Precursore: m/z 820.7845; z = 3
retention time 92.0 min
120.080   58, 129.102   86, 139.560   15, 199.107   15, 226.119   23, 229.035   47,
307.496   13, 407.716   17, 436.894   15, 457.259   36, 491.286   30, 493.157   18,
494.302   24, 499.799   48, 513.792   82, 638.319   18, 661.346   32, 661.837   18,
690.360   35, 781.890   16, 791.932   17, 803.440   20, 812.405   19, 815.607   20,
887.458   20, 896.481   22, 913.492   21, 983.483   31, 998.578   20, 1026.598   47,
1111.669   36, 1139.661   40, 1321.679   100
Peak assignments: 457.259 is b8(2+), 513.792 is b9(2+), 661.346 is y11(2+), 896.481 is b8-NH3, 913.492 is b8, 983.483 is y8, 1026.598 is b9, 1111.669 is a10, 1139.661 is b10, 1321.679 is y11
Potential peptides:
1. KRLAAC(cam)VNLIPQITSIYEWKG (possible)
Precursor neutral mass: 2459.332 Da

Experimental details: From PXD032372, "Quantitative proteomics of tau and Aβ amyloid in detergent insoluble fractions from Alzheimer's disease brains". The sample material stems from Homo sapiens. Proteins were digested with Lys-N. Instrument and fragmentation method: Orbitrap Eclipse, HCD.